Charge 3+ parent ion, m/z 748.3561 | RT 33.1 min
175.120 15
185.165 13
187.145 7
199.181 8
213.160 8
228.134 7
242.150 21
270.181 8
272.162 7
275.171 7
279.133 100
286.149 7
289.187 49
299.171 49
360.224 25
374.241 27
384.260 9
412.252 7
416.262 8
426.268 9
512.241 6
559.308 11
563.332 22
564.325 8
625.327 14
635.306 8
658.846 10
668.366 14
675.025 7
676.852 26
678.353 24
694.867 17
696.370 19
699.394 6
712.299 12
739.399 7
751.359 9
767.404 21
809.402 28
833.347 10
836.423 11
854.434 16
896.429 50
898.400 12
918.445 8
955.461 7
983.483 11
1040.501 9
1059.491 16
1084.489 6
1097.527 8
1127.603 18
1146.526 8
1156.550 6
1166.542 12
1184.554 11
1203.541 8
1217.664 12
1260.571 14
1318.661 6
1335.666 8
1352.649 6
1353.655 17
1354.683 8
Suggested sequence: ERPELAASEGGSYSMDFLQR (90%)
Modified residues: none; Elemental formula: C95H147N27O34S; Precursor error: +6.2 ppm; Precursor neutral mass: 2242.046 Da
Ion assignments: 175.120 y1 | 286.149 b2 | 416.262 y3 | 512.241 b4 | 563.332 y4 | 625.327 b5 | 678.353 y5 | 696.370 b6 | 767.404 b7 | 809.402 y6 | 836.423 b8-18 | 854.434 b8 | 896.429 y7 | 983.483 b9 | 1040.501 b10 | 1059.491 y8 | 1097.527 b11 | 1146.526 y9 | 1166.542 b12-18 | 1184.554 b12 | 1203.541 y10 | 1260.571 y11

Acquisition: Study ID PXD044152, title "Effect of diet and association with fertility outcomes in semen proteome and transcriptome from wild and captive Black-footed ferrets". Origin (species): Mustela nigripes. Semen from wild and captive black-footed ferrets kept on different diets (wild prairie dog diet, control horsemeat diet, vitamin E supplemented diet, carcass diet) was profiled by proteomics and transcriptomics to explore links between diet, captivity and fertility. For proteomics, semen from animals of the same diet group was pooled because protein amounts were small. The sample: material: semen (pooled by diet group); method: C18 nanoLC 60 min, Orbitrap Exploris 480, data-dependent acquisition. The protease used was trypsin.